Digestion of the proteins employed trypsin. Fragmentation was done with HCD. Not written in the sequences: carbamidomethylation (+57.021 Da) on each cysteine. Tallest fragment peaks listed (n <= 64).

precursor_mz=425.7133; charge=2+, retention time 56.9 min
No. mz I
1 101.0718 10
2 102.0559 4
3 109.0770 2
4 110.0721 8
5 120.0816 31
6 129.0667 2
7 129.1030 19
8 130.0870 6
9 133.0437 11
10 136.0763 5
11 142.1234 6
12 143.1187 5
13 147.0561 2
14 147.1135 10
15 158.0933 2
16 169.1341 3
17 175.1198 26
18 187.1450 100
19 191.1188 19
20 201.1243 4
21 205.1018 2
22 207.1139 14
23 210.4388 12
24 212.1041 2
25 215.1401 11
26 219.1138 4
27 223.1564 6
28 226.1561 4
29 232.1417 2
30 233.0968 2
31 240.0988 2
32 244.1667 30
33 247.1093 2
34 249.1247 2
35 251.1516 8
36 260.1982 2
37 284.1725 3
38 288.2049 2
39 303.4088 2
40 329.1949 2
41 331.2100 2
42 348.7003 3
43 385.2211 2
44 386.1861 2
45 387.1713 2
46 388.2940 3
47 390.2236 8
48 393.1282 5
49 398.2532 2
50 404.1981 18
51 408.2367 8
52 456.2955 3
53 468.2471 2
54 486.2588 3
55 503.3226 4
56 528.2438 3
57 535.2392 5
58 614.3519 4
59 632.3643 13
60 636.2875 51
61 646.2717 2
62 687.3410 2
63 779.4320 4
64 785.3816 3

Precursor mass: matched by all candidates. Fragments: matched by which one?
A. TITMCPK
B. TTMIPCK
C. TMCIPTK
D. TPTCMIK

Select A (TITMCPK). Ion matches (b and y): 6 for A, 2 for B, 3 for C and 2 for D.

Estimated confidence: firm, 99%
Ions assigned:
- y1-H2O, 129.1030
- y1-NH3, 130.0870
- imm C(cam), 133.0437
- y1, 147.1135
- a2, 187.1450
- TM-CO internal, 205.1018
- b2, 215.1401
- y2-H2O, 226.1561
- TM internal, 233.0968
- y2, 244.1667
- y3-H2O, 386.1861
- y3-NH3, 387.1713
- TMC internal, 393.1282
- y3, 404.1981
- y4, 535.2392
- y5, 636.2875